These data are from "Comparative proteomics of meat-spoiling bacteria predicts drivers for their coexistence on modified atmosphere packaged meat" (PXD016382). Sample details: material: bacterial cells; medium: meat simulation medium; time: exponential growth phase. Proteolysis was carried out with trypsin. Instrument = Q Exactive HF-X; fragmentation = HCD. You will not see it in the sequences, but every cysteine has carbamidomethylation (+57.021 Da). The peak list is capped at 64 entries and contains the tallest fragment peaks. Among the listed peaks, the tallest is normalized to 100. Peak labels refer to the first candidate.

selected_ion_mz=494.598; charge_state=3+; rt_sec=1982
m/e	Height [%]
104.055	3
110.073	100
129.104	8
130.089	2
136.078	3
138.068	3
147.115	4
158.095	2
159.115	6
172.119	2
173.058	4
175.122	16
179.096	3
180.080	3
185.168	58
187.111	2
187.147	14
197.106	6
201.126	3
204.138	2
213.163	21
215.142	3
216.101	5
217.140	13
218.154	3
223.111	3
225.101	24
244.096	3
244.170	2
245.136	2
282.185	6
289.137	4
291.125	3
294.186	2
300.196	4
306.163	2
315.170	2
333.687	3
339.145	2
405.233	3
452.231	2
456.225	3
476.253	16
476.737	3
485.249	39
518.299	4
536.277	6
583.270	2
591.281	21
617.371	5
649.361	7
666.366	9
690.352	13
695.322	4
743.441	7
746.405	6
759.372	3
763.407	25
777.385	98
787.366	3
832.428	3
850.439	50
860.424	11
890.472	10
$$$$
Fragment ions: y1 +K (147.115) | y2 +G (204.138) | y4 +HD (456.225) | y6 +PI (666.366) | y6²⁺ (333.687) | b2 +TL (215.142) | y1-H2O (129.104) | y1-NH3 (130.089) | y2-NH3 (187.111) | a2 (187.147) | immonium H (110.073)
Interpretation: TLSQETGVPIHDGK
ID confidence: 90%
Lower-ranked matches: -
Elemental formula: C63H104N18O23 | Theoretical neutral mass: 1480.7522 Da | Bonds covered: 5 of 13 | Species: Brochothrix thermosphacta | Measured neutral mass: 1480.772 Da | Residues the ladder does not order: T1-L2, S3-V8, P9-I10, H11-D12
Likely also present: VLSVDTAER/2 at m/z 495.27, with y1 (175.122) | b2 (213.163) | b3 (300.196) | y4 (476.253) | y5 (591.281) | y6 (690.352) | y7 (777.385) | y8 (890.472)